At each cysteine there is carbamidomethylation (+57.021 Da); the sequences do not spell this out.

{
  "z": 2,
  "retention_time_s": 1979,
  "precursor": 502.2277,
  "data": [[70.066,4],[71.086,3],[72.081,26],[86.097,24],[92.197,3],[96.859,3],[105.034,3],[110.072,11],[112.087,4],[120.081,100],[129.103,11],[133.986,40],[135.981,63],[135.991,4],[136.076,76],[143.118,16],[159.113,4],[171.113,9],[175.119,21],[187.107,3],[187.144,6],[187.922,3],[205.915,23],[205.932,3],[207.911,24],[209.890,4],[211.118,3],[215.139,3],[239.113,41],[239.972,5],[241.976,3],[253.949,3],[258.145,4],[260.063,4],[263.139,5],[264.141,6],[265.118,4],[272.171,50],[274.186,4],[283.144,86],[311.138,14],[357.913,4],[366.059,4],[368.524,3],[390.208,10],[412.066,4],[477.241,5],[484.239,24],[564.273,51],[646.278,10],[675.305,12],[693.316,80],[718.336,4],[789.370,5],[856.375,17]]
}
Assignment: FYESSSQR
How sure: 99%
Other candidates: none close
Modified residues: none | Chemical formula: C43H62N12O16 | Mass error: +0.2 ppm | Bonds covered: 6 of 7 | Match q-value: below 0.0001 | Taxon: Pseudomonas aeruginosa | Precursor neutral mass: 1002.441 Da
Identified fragments:
175.119,y1
390.208,y3
477.241,y4
564.273,y5
693.316,y6
856.375,y7
311.138,b2
675.305,y6-H2O
283.144,a2
112.087,immonium R-NH3
120.081,immonium F
136.076,immonium Y

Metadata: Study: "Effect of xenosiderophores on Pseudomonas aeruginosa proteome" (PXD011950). Species sampled: Pseudomonas aeruginosa PAO1. Conditions of this sample: strain: PAO1; material: cell lysate; medium: iron-starvation medium. Peptides were produced with trypsin as the protease. These spectra were measured on Q Exactive.